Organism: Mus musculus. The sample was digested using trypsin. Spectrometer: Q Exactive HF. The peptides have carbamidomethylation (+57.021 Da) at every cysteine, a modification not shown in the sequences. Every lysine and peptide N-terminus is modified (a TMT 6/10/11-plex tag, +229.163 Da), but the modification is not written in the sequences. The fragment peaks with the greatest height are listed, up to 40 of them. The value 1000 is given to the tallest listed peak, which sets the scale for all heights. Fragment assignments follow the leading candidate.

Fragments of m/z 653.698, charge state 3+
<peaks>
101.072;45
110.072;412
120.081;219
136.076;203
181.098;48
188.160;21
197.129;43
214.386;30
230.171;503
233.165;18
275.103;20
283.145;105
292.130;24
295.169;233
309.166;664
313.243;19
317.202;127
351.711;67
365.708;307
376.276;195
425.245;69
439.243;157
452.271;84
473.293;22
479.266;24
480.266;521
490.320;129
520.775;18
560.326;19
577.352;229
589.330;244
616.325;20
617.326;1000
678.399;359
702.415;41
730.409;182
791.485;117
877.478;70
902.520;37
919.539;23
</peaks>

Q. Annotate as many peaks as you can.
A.
376.276: y1
490.320: y2
577.352: y3
678.399: y4
791.485: y5
919.539: y6
317.202: b1
480.266: b2
617.326: b3
309.166: b3^2+
730.409: b4
365.708: b4^2+
877.478: b5
439.243: b5^2+
520.775: b6^2+
473.293: y2-NH3
560.326: y3-NH3
902.520: y6-NH3
452.271: a2
589.330: a3
702.415: a4
292.130: internal YQ
101.072: immonium Q
110.072: immonium H
120.081: immonium F
136.076: immonium Y
230.171: cleaved tag

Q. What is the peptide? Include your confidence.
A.
1) SYHIFYQITSNK - near certain, 99%

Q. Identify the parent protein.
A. Myosin-2 (Myh2, G3UW82), residues 285 to 296; it is shared, with other genes numbering 1.

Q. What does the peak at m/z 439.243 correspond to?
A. The ion observed at m/z 439.243 is b5^2+. It represents the first 5 residues (SYHIF), charge 2+.

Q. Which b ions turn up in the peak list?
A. b1, b2, b3, b4, b5 and b6.